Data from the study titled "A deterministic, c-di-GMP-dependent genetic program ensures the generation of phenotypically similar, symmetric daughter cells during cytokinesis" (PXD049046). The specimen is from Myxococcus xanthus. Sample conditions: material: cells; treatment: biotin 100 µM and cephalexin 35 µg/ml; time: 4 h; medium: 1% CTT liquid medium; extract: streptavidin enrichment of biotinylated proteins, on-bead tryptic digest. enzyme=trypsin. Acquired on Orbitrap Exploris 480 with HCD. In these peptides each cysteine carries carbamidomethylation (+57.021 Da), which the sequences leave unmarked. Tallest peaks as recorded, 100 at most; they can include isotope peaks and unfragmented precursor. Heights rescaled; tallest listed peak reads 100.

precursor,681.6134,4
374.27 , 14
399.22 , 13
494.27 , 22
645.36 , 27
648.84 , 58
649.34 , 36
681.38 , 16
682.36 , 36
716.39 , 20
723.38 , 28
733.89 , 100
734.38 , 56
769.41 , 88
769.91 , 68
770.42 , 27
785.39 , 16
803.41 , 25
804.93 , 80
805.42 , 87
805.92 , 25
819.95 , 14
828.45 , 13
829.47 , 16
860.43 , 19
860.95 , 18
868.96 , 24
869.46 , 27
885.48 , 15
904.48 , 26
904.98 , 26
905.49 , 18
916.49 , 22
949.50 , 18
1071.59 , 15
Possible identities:
1. MPFNLTVLAQAAGLAALEDTEHVRR, 90%
Elemental formula: C119H195N35O36S; Error: +0.7 ppm; From protein: Histidinol-phosphate aminotransferase (hisC, A0AAE6KT98); Residues: 252-276; Protein's organism: Myxococcus xanthus
Peak identities: 399.22 (y6 2+) | 648.84 (y11 2+) | 733.89 (y13 2+ +GL) | 769.41 (y14 2+ +A) | 804.93 (y15 2+ +A) | 868.96 (y16 2+ +Q) | 904.48 (y17 2+ +A) | 803.41 (b7) | 916.49 (b8 +L) | 785.39 (b7-H2O) | 649.34 (y11 2+ M+1) | 734.38 (y13 2+ M+1) | 769.91 (y14 2+ M+1) | 805.42 (y15 2+ M+1) | 805.92 (y15 2+ M+2) | 869.46 (y16 2+ M+1) | 904.98 (y17 2+ M+1)